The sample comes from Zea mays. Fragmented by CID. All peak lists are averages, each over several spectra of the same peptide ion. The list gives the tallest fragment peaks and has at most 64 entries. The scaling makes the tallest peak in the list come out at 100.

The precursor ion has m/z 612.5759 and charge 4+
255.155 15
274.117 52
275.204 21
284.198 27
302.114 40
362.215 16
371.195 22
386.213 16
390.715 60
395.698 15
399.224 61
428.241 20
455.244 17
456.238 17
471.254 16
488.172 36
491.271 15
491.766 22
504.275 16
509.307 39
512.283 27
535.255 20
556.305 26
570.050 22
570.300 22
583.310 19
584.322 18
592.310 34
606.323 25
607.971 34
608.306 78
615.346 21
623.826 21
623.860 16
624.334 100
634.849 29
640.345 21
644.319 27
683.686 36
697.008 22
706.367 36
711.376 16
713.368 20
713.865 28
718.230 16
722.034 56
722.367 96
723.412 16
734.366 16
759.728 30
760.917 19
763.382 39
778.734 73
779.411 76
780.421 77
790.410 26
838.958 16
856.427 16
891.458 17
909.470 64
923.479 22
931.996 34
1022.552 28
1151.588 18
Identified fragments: 255.16 [y4++], 274.12 [internal DW-CO], 275.20 [y2], 284.20 [b3], 302.11 [internal DW], 371.20 [internal QLE], 390.72 [y7++], 399.22 [b4], 455.24 [y8++], 488.17 [internal DWGE], 509.31 [y4], 570.05 [y20++++], 570.30 [y20++++ M+1], 583.31 [b11-H2O++], 592.31 [b11++], 606.32 [y5-H2O], 608.31 [p-NH3++++], 623.83 [y11-H2O++], 624.33 [y5], 640.35 [b12-NH3++], 683.69 [y18+++], 706.37 [y6-NH3], 713.37 [b13++], 713.87 [b13++ M+1], 722.03 [y19+++], 722.37 [y19+++ M+1], 723.41 [y6], 759.73 [y20+++], 760.92 [y13++], 763.38 [y7-NH3], 778.73 [y21+++], 780.42 [y7], 838.96 [y15++], 891.46 [y8-H2O], 909.47 [y8], 923.48 [y17-NH3++], 932.00 [y17++], 1022.55 [y9], 1151.59 [y10]
Shortlist:
1) LGIDWGEVGKQLELEGVDSFKK [99%]
Modifications: none
Calculated mass: 2446.2744 Da
Bond coverage: 16 of 21